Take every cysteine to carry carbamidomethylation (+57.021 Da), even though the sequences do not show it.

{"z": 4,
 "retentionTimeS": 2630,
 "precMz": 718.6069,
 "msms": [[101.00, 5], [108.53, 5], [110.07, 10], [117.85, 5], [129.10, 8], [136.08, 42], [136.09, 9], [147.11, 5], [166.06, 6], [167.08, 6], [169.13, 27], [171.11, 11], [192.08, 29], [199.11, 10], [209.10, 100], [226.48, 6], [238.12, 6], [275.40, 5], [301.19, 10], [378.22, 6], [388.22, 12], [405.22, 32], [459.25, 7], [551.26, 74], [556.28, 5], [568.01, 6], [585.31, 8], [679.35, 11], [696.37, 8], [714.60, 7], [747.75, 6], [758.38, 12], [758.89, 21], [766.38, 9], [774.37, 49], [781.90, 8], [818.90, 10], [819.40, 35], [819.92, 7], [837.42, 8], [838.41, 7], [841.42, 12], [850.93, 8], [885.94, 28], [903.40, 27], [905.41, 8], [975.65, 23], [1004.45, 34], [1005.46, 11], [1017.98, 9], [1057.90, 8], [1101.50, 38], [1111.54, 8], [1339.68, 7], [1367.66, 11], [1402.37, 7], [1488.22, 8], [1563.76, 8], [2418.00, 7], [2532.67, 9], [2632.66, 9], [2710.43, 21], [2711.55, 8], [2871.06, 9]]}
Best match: AHPVPTYAPARQPEPSAPTEGEEASGPK [probable]
PTMs: none
Elemental formula: C125H191N35O43
Theoretical neutral mass: 2870.3835 Da
Precursor error: +5.2 ppm
Share of listed intensity explained: 62%
Cleavages seen: 13 of 27
Order not shown by the fragments: A1-H2, P3-V4, P5-Y7, P9-E14, P15-A17, G21-E23, G26-P27
Interpreted peaks: 110.07 is H immonium | 129.10 is y1-H2O | 136.08 is Y immonium | 147.11 is y1 | 171.11 is PT-CO internal | 199.11 is PT internal | 209.10 is b2 | 301.19 is y3 | 388.22 is y4 | 405.22 is b4 | 459.25 is y5 | 551.26 is y11(2+) | 585.31 is b6-H2O | 679.35 is PARQPE internal | 758.38 is b14(2+) | 766.38 is b7 | 774.37 is y8 | 819.40 is b8-H2O | 837.42 is b8 | 841.42 is b16-H2O(2+) | 885.94 is b17(2+) | 903.40 is y9 | 1004.45 is y10 | 1017.98 is y20(2+) | 1101.50 is y11

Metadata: The analysed material came from Homo sapiens. Experimental condition: method: Q Exactive, LC-MS/MS. Fragmentation was done with HCD.